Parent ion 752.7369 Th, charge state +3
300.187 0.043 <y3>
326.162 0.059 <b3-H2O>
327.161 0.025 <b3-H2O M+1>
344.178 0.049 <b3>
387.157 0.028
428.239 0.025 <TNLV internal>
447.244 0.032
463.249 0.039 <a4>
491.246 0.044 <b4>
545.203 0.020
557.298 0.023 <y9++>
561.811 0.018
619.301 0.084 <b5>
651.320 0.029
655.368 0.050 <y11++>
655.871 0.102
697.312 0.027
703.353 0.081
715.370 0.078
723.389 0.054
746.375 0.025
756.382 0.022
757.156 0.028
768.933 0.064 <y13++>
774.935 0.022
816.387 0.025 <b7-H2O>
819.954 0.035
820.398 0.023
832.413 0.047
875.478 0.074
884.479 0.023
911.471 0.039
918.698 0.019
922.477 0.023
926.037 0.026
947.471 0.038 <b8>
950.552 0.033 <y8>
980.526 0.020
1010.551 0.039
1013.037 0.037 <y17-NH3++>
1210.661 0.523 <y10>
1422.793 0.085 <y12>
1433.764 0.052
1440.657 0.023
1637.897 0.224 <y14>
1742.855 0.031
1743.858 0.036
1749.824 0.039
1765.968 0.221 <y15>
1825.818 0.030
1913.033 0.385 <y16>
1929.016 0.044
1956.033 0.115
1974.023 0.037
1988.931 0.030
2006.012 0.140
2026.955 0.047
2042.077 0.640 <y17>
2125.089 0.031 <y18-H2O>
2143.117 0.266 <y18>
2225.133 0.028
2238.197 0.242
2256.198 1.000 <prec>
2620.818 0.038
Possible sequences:
  LTEFQTNLVPYPRIHFPLA - 99%
Molecular formula: C108H162N26O27 | Error: -9.5 ppm | Observed mass: 2255.189 Da | Order not shown by the fragments: P12-F16, P17-A19

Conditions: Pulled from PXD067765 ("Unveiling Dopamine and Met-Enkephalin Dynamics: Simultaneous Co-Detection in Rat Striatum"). Sample from Rattus norvegicus. Experimental condition: material: striatal slice releasate; extract: C18 microbead capture. Take into account that no protease digestion was applied to these peptides. Analysis was carried out on timsTOF Pro 2.